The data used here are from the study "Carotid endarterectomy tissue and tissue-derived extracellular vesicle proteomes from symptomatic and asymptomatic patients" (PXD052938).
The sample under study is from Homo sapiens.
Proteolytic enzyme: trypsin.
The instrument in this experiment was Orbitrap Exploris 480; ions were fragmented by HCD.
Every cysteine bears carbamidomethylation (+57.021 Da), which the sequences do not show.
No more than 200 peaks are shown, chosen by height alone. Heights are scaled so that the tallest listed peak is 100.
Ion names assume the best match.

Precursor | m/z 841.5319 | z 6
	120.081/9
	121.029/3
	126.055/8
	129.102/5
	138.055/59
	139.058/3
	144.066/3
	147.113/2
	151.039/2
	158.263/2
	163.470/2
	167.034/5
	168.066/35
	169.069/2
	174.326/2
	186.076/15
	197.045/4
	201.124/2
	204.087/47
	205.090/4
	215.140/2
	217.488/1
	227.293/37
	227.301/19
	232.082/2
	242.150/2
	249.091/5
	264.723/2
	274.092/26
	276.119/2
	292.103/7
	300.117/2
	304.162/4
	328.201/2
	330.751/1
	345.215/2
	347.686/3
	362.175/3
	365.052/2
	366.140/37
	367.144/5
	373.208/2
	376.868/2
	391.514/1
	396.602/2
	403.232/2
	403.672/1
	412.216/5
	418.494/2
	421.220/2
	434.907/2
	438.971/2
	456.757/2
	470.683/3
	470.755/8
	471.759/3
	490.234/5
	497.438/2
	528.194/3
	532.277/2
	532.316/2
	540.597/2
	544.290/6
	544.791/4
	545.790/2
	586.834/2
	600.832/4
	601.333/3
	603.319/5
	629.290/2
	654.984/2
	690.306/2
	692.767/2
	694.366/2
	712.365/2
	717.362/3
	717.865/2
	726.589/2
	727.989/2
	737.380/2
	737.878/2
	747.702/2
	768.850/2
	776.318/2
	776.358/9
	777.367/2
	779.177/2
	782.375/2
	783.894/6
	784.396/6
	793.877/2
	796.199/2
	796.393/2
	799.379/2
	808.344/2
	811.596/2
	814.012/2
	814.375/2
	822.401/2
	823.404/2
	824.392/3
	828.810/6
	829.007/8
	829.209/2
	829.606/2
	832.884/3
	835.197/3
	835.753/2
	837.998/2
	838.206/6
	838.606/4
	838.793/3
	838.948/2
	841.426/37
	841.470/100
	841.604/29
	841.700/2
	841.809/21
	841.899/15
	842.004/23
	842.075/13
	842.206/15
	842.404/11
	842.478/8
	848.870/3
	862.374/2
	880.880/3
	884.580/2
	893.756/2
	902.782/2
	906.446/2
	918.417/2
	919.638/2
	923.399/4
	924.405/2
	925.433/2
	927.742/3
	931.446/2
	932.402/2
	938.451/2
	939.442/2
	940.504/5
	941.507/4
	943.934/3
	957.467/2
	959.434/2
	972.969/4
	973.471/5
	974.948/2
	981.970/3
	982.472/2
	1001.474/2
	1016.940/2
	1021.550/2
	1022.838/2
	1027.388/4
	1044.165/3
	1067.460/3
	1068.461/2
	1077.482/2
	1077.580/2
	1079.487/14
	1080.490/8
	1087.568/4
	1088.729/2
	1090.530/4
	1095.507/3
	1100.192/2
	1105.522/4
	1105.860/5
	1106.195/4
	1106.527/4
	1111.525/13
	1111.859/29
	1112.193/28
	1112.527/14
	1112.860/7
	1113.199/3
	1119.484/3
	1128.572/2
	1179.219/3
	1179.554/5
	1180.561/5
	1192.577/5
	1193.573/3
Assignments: nothing assigned
Putative peptide: no reliable match
Measured neutral mass: 5043.148 Da